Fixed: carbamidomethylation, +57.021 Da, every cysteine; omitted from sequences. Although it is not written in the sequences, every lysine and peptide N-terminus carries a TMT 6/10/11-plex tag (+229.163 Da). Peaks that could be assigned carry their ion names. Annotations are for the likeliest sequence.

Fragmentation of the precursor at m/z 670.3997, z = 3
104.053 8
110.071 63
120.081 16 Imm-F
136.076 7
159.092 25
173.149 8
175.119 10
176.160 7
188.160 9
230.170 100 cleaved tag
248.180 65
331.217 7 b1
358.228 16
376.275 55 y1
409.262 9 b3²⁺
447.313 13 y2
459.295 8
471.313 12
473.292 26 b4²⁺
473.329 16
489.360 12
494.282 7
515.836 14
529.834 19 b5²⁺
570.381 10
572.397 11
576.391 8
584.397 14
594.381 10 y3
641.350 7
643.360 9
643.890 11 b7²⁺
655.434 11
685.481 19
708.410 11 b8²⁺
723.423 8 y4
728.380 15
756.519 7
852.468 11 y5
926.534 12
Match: TKEQIVEEFAK
Est. probability: 0.99
Alternatives: none in contention
Mods: only the fixed ones
Formula: C83[13C]12H156N17[15N]3O26
Monoisotopic mass: 2008.1813 Da
Intensity explained: 42%
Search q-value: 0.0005
Protein match: Synaptotagmin binding, cytoplasmic RNA interacting protein, like (SYNCRIP, A0A669DRP2)
Location: 283-293
Measured neutral mass: 2008.177 Da

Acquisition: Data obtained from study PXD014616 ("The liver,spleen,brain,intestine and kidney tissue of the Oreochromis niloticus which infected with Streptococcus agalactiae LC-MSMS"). The sample material stems from Oreochromis niloticus niloticus. Conditions of this sample: fraction: 10. Peptides were produced with trypsin as the protease. Instrument: Q Exactive, HCD.